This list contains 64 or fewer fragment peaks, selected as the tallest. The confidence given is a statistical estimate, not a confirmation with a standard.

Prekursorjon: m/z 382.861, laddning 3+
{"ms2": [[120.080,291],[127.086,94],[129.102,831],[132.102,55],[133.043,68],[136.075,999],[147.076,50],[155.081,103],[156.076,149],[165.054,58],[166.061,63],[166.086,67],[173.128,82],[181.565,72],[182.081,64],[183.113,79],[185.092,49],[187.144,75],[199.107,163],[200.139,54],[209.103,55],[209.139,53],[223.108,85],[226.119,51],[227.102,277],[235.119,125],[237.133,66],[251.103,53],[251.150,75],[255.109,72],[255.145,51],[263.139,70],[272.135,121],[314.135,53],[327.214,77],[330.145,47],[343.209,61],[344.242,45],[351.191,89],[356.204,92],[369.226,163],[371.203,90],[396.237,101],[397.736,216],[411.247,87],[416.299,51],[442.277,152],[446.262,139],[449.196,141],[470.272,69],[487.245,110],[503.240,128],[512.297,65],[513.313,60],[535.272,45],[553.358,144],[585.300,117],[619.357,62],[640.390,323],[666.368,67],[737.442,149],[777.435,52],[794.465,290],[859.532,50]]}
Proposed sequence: DRVVDLC(cam)RN
Probability correct: 0.90
Not ruled out: -
Elemental formula: C45H79N17O16S; Calculated mass: 1145.5611 Da; Matched intensity: 11%; From protein: Alkyldihydroxyacetonephosphate synthase, peroxisomal (AGPS, O00116); Organism: Homo sapiens; Observed mass: 1145.561 Da; Peptide ends: one end was not made by the enzyme; Stretches of unproven order: D1-R2, C7-N9
Peak annotations:
449.196	y3 +C(cam)RN
272.135	b2 +DR
371.203	b3 +V
470.272	b4 +V
585.300	b5 +D
255.109	b2-NH3
343.209	a3
442.277	a4
133.043	imm C(cam)

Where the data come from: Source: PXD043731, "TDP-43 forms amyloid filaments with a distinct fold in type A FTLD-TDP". Source organism: Homo sapiens. Digestion enzyme: chymotrypsin. The fragmentation method was HCD, and the measurements were made on Orbitrap Eclipse.